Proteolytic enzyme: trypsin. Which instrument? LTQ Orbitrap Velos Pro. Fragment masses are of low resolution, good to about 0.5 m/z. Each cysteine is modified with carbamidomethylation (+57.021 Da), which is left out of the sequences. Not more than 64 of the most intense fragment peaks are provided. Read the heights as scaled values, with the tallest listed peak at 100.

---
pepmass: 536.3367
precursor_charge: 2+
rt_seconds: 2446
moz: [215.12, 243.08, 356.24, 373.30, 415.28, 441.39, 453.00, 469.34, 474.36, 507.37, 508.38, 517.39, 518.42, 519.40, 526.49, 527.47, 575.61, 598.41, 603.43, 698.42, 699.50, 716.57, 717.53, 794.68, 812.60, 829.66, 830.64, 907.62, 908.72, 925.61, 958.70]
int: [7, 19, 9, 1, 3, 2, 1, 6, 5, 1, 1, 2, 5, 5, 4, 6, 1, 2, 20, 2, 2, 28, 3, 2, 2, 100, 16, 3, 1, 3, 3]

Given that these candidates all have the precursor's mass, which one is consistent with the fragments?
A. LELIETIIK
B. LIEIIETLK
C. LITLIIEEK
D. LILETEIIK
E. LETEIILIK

Option A. Matched b and y ions: 14 for A, 7 for B, 4 for C, 7 for D and 8 for E.

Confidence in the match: 99%
Ion assignments: 215.12 (a2) | 243.08 (b2) | 356.24 (b3) | 373.30 (y3) | 415.28 (y7++) | 441.39 (a4) | 469.34 (b4) | 474.36 (y4) | 527.47 (precursor-H2O++) | 598.41 (b5) | 603.43 (y5) | 716.57 (y6) | 717.53 (y6 isotope) | 829.66 (y7) | 830.64 (y7 isotope) | 907.62 (b8-H2O) | 908.72 (b8-H2O isotope) | 925.61 (b8) | 958.70 (y8)